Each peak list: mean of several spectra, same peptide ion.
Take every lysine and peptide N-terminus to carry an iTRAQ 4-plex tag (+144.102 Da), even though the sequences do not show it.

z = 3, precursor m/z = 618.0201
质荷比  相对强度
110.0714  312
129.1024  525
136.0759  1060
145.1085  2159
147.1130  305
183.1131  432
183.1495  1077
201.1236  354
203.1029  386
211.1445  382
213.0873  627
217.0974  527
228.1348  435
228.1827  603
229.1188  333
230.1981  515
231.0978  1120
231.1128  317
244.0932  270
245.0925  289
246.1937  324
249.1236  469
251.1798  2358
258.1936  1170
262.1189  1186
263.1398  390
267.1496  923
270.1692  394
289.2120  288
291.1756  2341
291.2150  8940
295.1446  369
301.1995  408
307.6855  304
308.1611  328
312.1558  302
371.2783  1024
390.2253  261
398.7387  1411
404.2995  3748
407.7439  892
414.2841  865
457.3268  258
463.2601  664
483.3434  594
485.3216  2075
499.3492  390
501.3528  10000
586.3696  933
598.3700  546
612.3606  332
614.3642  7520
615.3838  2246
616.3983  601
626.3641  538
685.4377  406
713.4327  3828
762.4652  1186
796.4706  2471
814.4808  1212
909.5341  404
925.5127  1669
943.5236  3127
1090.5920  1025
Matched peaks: tag ion (145.1085), VT-H2O internal (183.1131), PL-CO internal (183.1495), VT internal (201.1236), TE-CO internal (203.1029), PL internal (211.1445), TE-H2O internal (213.0873), LN internal (228.1348), EV internal (229.1188), a1 (230.1981), TE internal (231.0978), NE internal (244.0932), y3 2+ (251.1798), b1 (258.1936), FN internal (262.1189), FF-CO internal (267.1496), y1 (291.2150), FF internal (295.1446), b2 (371.2783), y2 (404.2995), a3 (457.3268), y3-H2O (483.3434), b3 (485.3216), y3 (501.3528), a4 (586.3696), y4-NH3 (598.3700), b4 (614.3642), a5 (685.4377), b5 (713.4327), y5 (762.4652), b6-H2O (796.4706), b6 (814.4808), y6 (909.5341), b7-H2O (925.5127), b7 (943.5236), b8 (1090.5920)
Interpretation: ILNEVTEFFNPLK - very strong, 99%
Modifications: only the fixed ones
Theoretical neutral mass: 1851.0386 Da
Cleavages seen: 11 of 12
Residues the ladder does not order: F9-N10

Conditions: The analysed material came from Plasmodium falciparum. Precursors were fragmented using HCD.